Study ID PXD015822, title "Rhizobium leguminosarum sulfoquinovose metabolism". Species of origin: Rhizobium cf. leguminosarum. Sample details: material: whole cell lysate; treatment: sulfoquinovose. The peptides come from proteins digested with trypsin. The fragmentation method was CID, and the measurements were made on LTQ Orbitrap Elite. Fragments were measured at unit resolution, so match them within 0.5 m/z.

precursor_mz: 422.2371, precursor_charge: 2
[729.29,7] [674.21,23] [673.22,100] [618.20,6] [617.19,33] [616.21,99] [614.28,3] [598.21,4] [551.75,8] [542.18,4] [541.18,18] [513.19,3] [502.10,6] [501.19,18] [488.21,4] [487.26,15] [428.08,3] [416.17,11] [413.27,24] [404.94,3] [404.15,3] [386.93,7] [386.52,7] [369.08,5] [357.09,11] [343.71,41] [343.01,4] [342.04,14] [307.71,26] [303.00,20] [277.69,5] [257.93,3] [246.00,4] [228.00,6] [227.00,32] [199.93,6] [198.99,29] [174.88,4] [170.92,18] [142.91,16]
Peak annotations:
  673.22 y7
  616.21 y6
  617.19 y6 M+1
  413.27 parent-18(2+)
  674.21 y7 M+1
  303.00 y3
  170.92 b2
  541.18 b6
  142.91 a2
  487.26 y5
  416.17 y4
  357.09 b4
  246.00 y2
  488.21 y5 M+1
  542.18 b6 M+1
  174.88 y1
  428.08 b5
  513.19 a6
Top hit: AVGEALGAR (very high)
Molecular formula: C35H62N12O12
Precursor error: -1.6 ppm
Share of listed intensity explained: 63%
Bonds covered: 7 of 8
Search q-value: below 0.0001
Neutral mass: 842.460 Da
Order not fixed by the main ion series: A1-V2